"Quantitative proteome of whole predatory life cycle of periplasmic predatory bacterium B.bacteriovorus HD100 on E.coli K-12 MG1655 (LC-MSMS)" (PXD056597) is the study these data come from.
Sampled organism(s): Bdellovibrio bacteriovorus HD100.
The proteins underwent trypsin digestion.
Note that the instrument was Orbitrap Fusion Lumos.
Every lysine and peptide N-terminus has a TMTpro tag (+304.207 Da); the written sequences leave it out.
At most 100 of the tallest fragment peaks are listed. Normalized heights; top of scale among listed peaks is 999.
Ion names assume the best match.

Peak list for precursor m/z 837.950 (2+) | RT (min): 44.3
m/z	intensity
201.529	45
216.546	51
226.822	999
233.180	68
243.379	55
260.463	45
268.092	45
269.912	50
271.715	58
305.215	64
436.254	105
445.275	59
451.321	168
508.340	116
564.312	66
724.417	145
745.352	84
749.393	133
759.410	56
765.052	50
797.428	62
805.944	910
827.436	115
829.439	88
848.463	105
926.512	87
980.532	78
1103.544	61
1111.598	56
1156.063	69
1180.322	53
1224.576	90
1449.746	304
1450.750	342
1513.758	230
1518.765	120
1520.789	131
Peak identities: 451.321 (y(1) +K) | 827.436 (y(5)) | 926.512 (y(6) +V) | 1111.598 (y(8) +NA) | 436.254 (b(1) +M) | 564.312 (b(2) +Q) | 749.393 (b(4) +NA) | 848.463 (b(5) +V) | 1224.576 (b(9)) | 980.532 (y(7)-NH3) | 829.439 (prec-NH3 2+) | 305.215 (intact tag)
Best match: MQNAVSSSDK
Conf.: 99%
Next best: none
Chemical formula: C57[13C]14H121N15[15N]4O24S
Share of listed intensity explained: 22%
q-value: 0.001
Precursor neutral mass: 1673.885 Da
Order taken from the database: N3-A4, S6-D9